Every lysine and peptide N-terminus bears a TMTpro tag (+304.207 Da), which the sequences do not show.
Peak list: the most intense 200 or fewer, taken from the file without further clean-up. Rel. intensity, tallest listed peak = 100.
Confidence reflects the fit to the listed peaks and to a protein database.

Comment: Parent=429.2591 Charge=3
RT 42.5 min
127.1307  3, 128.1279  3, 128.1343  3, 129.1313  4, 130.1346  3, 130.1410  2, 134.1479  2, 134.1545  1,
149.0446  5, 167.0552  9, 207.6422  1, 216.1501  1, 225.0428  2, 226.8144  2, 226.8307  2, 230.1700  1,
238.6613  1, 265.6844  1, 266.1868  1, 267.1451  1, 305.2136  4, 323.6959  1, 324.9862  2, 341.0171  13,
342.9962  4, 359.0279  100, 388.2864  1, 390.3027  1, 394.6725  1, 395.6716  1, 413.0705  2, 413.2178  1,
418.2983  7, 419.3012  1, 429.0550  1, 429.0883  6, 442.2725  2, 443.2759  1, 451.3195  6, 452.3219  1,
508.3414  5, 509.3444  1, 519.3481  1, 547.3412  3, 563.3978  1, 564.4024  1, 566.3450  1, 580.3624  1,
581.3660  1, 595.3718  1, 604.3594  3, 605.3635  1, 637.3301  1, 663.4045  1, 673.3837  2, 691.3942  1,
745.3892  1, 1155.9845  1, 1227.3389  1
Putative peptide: LEGSSGK
Posterior probability: 0.99
Theoretical neutral mass: 1284.7535 Da; Error: +1.6 ppm; Cleavages seen: 6 of 6; Neutral mass: 1284.755 Da; Order not fixed by the main ion series: none
Interpreted peaks: y1 at 451.3195 | y2 at 508.3414 | y3 at 595.3718 | b1 at 418.2983 | b2 at 547.3412 | b3 at 604.3594 | b4 at 691.3942 | b4-H2O at 673.3837 | a1 at 390.3027 | a2 at 519.3481 | whole tag at 305.2136 | reporter ion at 127.1307 | reporter ion at 128.1279 | reporter ion at 128.1343 | reporter ion at 129.1313 | reporter ion at 130.1346 | reporter ion at 130.1410 | reporter ion at 134.1479 | reporter ion at 134.1545 | b1 M+1 at 419.3012 | y1 M+1 at 452.3219 | y2 M+1 at 509.3444 | b3 M+1 at 605.3635

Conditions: Protein digestion was performed with trypsin. Data acquired on Orbitrap Fusion Lumos.